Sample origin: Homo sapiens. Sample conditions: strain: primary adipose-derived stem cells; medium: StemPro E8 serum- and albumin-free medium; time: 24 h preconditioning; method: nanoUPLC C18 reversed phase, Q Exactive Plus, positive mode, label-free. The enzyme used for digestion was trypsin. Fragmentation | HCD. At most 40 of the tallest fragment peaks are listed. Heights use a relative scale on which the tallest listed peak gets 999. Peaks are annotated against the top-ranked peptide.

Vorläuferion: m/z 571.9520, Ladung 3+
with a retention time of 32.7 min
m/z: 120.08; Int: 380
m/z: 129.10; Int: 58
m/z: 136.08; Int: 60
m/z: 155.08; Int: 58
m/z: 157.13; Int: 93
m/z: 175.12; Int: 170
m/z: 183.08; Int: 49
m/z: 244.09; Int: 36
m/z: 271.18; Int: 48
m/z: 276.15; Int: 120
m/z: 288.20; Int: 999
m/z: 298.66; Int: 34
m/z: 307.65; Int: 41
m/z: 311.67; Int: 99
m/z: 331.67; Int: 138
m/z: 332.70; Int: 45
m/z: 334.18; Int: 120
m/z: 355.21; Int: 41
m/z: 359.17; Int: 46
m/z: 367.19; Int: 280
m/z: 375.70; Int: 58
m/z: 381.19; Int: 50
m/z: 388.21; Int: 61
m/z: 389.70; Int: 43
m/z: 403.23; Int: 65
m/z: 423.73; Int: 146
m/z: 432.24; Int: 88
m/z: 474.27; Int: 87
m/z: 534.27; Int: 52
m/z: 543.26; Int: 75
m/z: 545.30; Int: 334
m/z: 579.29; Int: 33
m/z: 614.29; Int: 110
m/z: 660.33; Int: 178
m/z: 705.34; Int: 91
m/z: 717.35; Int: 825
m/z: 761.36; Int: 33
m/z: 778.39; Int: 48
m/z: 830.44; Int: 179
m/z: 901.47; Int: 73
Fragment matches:
mz,ion
175.12,y1 +R
288.20,y2 +I
403.23,y3 +D
474.27,y4 +A
545.30,y5 +A
660.33,y6 +D
717.35,y7 +G
830.44,y8 +L
901.47,y9 +A
271.18,y2-NH3
761.36,b14-H2O(2+)
244.09,internal GDA
120.08,immonium F
136.08,immonium Y
Candidates, best first:
1. (ac)-M(ox)YKGFQALGDAADIR [0.90]
Mods: acetylation on the N-terminus and oxidation on M1
Calculated mass: 1712.8192 Da
From protein: Metalloproteinase inhibitor 1 (TIMP1, P01033)
Location: 68-82
Order not fixed by the main ion series: M1-Q6